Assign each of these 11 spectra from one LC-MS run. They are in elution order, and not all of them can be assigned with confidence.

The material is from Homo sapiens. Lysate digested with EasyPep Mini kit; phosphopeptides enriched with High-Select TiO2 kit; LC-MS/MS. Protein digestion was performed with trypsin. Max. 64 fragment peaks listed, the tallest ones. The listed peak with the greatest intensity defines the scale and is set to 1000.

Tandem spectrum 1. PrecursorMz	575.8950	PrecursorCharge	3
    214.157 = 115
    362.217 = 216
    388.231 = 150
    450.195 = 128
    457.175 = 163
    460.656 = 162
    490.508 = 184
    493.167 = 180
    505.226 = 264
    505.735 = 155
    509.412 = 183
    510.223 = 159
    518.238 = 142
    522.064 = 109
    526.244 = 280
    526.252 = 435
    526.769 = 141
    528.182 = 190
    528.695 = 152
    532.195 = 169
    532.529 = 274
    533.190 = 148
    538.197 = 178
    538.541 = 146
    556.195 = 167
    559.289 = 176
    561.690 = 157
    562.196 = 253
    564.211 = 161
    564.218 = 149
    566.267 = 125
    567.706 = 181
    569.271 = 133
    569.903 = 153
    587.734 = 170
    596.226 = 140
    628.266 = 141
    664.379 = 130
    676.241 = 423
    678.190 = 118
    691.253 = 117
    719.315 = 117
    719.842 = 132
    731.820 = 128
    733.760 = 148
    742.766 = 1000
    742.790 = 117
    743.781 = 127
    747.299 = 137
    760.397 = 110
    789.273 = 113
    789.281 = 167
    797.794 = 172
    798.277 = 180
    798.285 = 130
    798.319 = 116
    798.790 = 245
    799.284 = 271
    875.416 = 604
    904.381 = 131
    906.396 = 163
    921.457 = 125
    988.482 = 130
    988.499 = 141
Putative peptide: LQDEANY[Phospho]HLY[Phospho]GSR
Assignment confidence: likely
Alternatives: LQDEANY[Phospho]HLYGS[Phospho]R (long shot)
Fragment ions, assuming the first: 214.157 a2; 528.182 y7 2+; 538.197 y12 3+; 562.196 y4; 676.241 y10-H2O 2+; 733.760 y11-H2O 2+; 742.766 y11 2+; 797.794 y12-H2O 2+; 798.285 y12-NH3 2+; 798.790 y12-NH3 2+ 13C

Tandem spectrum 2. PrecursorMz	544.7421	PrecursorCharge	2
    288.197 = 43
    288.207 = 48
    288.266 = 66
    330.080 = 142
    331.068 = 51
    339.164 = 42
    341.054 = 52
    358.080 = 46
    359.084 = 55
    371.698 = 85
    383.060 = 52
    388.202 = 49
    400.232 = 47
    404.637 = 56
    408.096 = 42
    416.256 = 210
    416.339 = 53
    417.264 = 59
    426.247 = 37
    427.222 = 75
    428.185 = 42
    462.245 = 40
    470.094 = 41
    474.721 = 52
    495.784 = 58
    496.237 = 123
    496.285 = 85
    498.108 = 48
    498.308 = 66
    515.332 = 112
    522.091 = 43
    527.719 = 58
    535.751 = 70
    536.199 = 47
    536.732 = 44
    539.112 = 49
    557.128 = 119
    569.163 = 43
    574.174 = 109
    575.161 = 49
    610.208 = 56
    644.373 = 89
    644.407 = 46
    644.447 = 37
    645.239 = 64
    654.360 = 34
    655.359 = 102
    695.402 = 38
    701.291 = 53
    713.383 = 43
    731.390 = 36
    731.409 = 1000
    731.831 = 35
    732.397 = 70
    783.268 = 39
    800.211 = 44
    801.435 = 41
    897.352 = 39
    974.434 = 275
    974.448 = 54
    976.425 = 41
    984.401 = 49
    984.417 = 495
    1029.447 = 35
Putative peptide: NY[Phospho]SEVQIR
Assignment confidence: near certain
Fragment ions: 288.207 y2; 330.080 a2; 331.068 Y[Phospho]S internal; 341.054 b2-NH3; 358.080 b2; 416.256 y3; 498.308 y4-NH3; 515.332 y4; 557.128 b4-NH3; 644.373 y5; 731.409 y6; 783.268 b6-H2O; 974.434 y7

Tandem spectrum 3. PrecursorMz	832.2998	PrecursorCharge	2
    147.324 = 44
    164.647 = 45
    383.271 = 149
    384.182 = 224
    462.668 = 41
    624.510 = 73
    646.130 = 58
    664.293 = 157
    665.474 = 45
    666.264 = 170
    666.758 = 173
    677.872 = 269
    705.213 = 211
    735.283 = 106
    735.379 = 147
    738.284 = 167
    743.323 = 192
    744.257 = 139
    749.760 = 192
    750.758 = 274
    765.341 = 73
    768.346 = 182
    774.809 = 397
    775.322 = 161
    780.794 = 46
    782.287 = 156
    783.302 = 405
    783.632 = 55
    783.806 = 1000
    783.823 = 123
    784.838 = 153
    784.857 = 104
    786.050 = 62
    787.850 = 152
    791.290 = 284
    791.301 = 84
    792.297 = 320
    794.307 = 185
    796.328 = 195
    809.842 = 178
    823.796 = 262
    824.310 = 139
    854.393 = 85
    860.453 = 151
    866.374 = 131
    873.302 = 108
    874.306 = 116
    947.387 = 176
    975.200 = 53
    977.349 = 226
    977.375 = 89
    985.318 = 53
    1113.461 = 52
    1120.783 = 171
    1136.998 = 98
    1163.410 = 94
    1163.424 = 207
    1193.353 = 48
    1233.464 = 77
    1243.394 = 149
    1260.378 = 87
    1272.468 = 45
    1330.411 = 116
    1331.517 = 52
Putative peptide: FSVS[Phospho]GEGEGDATY[Phospho]GK
Assignment confidence: very likely
Fragment ions: 666.264 y13-H3PO4 2+; 744.257 b7; 749.760 y14-H2O 2+; 775.322 b8-H3PO4; 783.302 p-H3PO4 2+; 791.301 y7; 823.796 p-NH3 2+; 873.302 b8; 874.306 b8 13C; 947.387 b10-H3PO4; 977.349 y9; 1163.424 y11; 1330.411 y12; 1331.517 y13-H3PO4

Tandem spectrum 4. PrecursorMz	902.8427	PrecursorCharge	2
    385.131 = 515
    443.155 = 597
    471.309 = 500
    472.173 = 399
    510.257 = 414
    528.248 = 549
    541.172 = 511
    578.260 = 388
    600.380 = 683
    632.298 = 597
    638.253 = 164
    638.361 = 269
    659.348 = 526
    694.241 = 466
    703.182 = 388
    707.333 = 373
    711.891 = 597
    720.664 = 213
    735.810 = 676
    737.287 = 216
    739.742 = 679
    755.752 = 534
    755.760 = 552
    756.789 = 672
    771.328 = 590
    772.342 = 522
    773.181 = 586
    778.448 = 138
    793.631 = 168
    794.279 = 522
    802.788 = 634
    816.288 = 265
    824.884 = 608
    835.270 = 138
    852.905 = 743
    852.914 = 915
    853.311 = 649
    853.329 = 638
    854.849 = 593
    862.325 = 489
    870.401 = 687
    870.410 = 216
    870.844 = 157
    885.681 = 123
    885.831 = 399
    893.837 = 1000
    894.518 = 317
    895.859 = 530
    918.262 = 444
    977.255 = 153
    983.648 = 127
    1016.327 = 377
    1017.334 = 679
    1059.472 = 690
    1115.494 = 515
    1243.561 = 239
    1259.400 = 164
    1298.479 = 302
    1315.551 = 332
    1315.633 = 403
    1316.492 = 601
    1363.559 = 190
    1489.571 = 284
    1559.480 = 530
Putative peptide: EADSSS[Phospho]DYVNM[Oxidation]DFTK
Assignment confidence: long shot
Alternatives: EADSS[Phospho]SDYVNM[Oxidation]DFTK (long shot); EADS[Phospho]SSDYVNM[Oxidation]DFTK (long shot); EADSSSDY[Phospho]VNM[Oxidation]DFTK (long shot)
Fragment ions, assuming the first: 385.131 b4-H2O; 472.173 b5-H2O; 510.257 y4; 707.333 y6-CH4SO; 771.328 y6; 794.279 y13-NH3 2+; 802.788 y13 2+; 870.401 y7; 893.837 p-H2O 2+; 1016.327 b9-H2O; 1298.479 y10-NH3; 1489.571 y12

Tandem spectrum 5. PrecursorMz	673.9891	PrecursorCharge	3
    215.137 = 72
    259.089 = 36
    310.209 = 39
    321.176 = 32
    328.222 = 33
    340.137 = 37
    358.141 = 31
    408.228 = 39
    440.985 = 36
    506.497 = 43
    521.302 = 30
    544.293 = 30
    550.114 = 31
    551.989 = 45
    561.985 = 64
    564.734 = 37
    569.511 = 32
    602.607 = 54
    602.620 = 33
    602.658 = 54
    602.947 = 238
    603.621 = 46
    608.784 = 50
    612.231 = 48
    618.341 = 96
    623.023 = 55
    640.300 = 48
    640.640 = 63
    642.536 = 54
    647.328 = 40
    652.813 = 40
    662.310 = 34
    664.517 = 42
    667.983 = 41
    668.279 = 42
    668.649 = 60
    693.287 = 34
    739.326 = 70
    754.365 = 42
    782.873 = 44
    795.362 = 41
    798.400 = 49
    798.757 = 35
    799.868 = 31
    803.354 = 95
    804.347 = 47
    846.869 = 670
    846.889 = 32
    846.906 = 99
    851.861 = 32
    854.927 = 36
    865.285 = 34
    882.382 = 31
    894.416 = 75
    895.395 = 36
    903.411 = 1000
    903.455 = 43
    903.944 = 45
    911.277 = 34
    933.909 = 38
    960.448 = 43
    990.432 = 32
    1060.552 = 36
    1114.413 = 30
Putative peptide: TLLSESSSQSSKS[Phospho]PSLSSK
Assignment confidence: likely
Alternatives: TLLSESSSQSS[Phospho]KSPSLSSK (long shot); TLLSES[Phospho]SSQSSKSPSLSSK (long shot); TLLSESSSQS[Phospho]SKSPSLSSK (long shot)
Fragment ions, assuming the first: 215.137 b2; 310.209 b3-H2O; 321.176 y3; 328.222 b3; 408.228 y8-H3PO4 2+; 521.302 y5; 544.293 b5; 602.607 y17 3+; 618.341 y6; 640.300 y18 3+; 640.640 y18 3+ 13C; 652.813 b13-H3PO4 2+; 667.983 p-H2O 3+; 693.287 b13-NH3 2+; 754.365 y15-H3PO4 2+; 803.354 y15 2+; 846.869 y16 2+; 894.416 y17-H2O 2+; 903.411 y17 2+

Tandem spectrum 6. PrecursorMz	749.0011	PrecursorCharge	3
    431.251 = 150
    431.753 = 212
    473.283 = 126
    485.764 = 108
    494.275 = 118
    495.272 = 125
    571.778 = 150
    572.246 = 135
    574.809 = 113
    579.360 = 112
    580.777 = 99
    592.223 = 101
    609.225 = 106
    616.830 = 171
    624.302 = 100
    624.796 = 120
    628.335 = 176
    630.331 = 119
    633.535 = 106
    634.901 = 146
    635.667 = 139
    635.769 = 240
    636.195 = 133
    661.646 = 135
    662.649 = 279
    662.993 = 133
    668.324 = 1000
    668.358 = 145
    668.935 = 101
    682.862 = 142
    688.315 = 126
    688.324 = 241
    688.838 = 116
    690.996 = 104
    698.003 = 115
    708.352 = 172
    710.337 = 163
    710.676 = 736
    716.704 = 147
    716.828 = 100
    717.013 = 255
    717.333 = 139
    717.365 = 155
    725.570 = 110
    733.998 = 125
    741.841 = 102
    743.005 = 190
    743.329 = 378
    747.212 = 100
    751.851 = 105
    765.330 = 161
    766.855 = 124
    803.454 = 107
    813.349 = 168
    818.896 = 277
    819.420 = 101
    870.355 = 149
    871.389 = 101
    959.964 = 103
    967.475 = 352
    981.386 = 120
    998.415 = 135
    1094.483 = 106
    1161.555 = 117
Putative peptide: GSS[Phospho]PSIRPIQGSQGSSS[Phospho]PVEK
Assignment confidence: likely
Alternatives: GSS[Phospho]PSIRPIQGSQGSS[Phospho]SPVEK (long shot); GS[Phospho]SPSIRPIQGSQGSSS[Phospho]PVEK (long shot)
Fragment ions, assuming the first: 571.778 b11-H2O 2+; 580.777 b11 2+; 609.225 b6; 624.302 b12 2+; 628.335 y6-H3PO4; 635.769 y12 2+; 688.324 b13 2+; 716.828 b14 2+; 717.333 b14 2+ 13C; 743.005 p-H2O 3+; 743.329 p-NH3 3+; 765.330 b7; 813.349 y7; 818.896 y15 2+; 870.355 y8; 967.475 y18 2+; 981.386 y9-NH3; 998.415 y9; 1094.483 y20 2+

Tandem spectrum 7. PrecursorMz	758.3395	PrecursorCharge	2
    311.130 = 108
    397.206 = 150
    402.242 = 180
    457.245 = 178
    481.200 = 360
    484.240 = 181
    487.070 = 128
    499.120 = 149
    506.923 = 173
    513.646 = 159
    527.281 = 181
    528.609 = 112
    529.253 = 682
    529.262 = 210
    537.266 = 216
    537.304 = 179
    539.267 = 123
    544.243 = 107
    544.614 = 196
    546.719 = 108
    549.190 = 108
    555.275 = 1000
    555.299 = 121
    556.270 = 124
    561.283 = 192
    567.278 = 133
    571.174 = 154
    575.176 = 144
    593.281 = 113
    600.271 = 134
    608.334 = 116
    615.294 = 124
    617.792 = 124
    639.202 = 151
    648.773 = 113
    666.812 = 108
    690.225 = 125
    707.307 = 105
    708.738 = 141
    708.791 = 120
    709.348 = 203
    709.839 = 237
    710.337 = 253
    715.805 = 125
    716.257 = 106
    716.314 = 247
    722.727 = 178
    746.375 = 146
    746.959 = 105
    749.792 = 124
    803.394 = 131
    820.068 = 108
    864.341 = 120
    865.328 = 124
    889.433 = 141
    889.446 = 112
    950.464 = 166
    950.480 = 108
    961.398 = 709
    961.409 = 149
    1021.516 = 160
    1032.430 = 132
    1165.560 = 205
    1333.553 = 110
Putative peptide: SPLGEAPPGT[Phospho]PPC[Carbamidomethyl]R
Assignment confidence: very likely
Fragment ions: 397.206 PLGE internal; 481.200 y8 2+; 484.240 b5; 527.281 a6; 529.253 y4; 537.266 b6-H2O; 555.275 b6; 690.225 PGT[Phospho]PPC[Carbamidomethyl] internal; 709.348 p-H3PO4 2+; 864.341 y7; 889.446 b10-H3PO4; 961.398 y8; 1032.430 y9

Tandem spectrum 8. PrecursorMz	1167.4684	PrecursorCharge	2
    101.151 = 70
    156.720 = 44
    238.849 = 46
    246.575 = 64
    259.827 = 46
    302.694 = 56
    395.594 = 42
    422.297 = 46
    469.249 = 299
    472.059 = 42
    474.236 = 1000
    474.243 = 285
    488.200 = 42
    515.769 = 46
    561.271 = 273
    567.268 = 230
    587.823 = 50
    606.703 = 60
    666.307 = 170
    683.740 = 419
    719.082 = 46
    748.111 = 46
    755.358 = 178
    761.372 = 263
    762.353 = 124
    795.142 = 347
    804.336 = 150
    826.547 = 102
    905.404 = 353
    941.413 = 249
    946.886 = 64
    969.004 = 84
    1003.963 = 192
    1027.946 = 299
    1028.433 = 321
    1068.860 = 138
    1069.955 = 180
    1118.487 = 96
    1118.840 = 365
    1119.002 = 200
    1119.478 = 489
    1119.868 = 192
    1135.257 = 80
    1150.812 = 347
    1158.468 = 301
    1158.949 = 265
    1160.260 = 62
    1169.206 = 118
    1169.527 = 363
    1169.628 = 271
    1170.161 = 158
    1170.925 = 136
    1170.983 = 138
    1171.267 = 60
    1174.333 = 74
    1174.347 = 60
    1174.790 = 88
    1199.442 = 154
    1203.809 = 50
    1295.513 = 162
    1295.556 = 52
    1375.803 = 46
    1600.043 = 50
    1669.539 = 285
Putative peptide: S[Phospho]LDGLSEAC[Carbamidomethyl]GGAGSSGSAESGAGGGR
Assignment confidence: long shot
Alternatives: SLDGLSEAC[Carbamidomethyl]GGAGSS[Phospho]GSAESGAGGGR (long shot); SLDGLSEAC[Carbamidomethyl]GGAGS[Phospho]SGSAESGAGGGR (long shot)
Fragment ions, assuming the first: 474.243 y6; 561.271 y7; 755.358 b8-H3PO4; 905.404 y11; 941.413 y22 2+; 1118.487 p-H3PO4 2+; 1119.478 y14-NH3; 1158.468 p-H2O 2+; 1158.949 p-NH3 2+

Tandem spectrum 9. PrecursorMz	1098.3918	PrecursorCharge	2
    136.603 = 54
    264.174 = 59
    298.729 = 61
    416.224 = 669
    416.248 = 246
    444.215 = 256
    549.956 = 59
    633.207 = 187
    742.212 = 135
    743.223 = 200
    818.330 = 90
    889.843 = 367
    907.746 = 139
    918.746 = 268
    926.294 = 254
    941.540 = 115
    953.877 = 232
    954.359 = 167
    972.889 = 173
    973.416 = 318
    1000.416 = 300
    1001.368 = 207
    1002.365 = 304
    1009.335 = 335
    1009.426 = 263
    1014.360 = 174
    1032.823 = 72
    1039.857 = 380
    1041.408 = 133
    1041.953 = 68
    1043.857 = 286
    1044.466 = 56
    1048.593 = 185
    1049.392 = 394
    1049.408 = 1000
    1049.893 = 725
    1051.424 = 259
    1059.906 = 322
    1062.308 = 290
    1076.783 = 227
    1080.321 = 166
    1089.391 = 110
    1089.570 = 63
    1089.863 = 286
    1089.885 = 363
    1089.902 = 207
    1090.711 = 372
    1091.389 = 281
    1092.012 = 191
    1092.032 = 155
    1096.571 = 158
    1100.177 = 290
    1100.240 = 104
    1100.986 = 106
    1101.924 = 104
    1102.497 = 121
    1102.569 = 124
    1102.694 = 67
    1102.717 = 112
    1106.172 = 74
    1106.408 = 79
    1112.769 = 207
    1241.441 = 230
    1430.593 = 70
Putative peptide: C[Carbamidomethyl]EERS[Phospho]PSFGEDY[Phospho]YGPSR
Assignment confidence: long shot
Alternatives: C[Carbamidomethyl]EERS[Phospho]PSFGEDYY[Phospho]GPSR (long shot); C[Carbamidomethyl]EERSPS[Phospho]FGEDY[Phospho]YGPSR (long shot)
Fragment ions, assuming the first: 416.224 y4; 742.212 b5; 926.294 b7; 1049.408 p-H3PO4 2+; 1089.391 p-H2O 2+; 1089.885 p-NH3 2+; 1241.441 b10-H2O

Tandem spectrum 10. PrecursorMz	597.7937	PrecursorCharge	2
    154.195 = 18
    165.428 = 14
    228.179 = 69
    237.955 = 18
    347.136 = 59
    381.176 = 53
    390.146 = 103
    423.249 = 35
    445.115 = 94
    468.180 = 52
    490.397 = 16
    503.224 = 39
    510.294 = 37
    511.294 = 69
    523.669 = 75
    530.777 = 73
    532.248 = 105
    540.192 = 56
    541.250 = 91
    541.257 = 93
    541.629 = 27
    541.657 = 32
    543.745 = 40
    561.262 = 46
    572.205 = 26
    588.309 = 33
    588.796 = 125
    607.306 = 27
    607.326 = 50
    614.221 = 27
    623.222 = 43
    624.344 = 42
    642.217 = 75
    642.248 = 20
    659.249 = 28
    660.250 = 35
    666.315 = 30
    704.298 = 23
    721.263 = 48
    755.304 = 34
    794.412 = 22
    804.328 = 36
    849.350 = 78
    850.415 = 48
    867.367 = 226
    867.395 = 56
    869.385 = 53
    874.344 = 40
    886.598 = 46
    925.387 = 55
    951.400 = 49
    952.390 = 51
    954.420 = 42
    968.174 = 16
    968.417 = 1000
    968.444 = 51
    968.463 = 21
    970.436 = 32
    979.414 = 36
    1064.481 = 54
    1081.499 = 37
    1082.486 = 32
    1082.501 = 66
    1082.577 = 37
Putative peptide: LLTYNSLY[Phospho]K
Assignment confidence: very likely
Alternatives: LLTY[Phospho]NSLYK (long shot)
Fragment ions, assuming the first: 390.146 y2; 503.224 y3; 532.248 y8-H2O 2+; 541.250 y8 2+; 588.309 b5-NH3; 588.796 p-H2O 2+; 704.298 y5; 849.350 y6-H2O; 867.367 y6; 951.400 y7-NH3; 968.417 y7; 1064.481 y8-NH3; 1081.499 y8

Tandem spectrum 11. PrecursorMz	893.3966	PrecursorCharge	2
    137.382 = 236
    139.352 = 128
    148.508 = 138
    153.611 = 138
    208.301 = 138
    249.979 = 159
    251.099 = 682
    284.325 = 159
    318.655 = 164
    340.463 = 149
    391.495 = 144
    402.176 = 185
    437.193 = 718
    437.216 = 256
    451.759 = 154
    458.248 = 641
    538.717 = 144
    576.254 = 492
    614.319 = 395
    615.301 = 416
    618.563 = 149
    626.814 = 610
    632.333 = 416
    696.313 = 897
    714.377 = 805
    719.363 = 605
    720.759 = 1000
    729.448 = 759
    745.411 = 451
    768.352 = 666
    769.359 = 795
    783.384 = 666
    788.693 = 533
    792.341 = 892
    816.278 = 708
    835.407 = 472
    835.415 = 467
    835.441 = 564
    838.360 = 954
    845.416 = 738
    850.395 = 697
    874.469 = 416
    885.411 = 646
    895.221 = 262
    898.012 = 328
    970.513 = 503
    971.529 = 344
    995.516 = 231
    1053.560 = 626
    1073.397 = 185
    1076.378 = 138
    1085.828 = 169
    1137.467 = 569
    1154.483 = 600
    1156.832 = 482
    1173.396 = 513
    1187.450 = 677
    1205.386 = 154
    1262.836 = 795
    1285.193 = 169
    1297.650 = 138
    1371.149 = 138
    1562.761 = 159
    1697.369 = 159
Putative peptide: SYVS[Phospho]SPDPQLEENLK
Assignment confidence: toss-up
Alternatives: SYVSS[Phospho]PDPQLEENLK (long shot)
Fragment ions, assuming the first: 251.099 b2; 614.319 y5-H2O; 615.301 y5-NH3; 626.814 y11-NH3 2+; 632.333 y5; 719.363 y13-H3PO4 2+; 745.411 y6; 768.352 y13 2+; 816.278 b7; 970.513 y8; 1137.467 b10-NH3; 1154.483 b10